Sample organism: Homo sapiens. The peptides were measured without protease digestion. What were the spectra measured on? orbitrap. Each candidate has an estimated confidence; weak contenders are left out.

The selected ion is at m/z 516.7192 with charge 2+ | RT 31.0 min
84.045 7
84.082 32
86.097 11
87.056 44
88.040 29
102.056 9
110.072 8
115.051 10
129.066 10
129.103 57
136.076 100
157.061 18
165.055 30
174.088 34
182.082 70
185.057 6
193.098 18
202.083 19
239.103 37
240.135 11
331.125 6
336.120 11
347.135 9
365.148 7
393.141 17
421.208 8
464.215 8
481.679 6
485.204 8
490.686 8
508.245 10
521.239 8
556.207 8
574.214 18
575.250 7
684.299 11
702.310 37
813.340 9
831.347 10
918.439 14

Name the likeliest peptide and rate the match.
NSEKYGDGY
Probability: 99%

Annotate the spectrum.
{"84.05": "E-18 immonium", "84.08": "K-17 immonium", "87.06": "a1", "88.04": "D immonium", "102.06": "E immonium", "136.08": "Y immonium", "174.09": "a2", "182.08": "y1", "185.06": "b2-17", "202.08": "b2", "239.10": "y2", "331.13": "b3", "336.12": "y3-18", "393.14": "y4-18", "421.21": "internal-EKY", "464.22": "internal-KYGD", "508.25": "internal-SEKY", "556.21": "y5-18", "574.21": "y5", "684.30": "y6-18", "702.31": "y6", "813.34": "y7-18", "831.35": "y7"}

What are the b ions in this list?
b2 and b3.

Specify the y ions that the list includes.
y1, y2, y5, y6 and y7.

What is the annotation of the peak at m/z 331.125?
m/z: 331.125 | Ion: b3 | Description: the first 3 residues (NSE), charge 1+

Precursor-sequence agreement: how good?
Referenced to the computed m/z of 516.7171, the error is +4.1 ppm.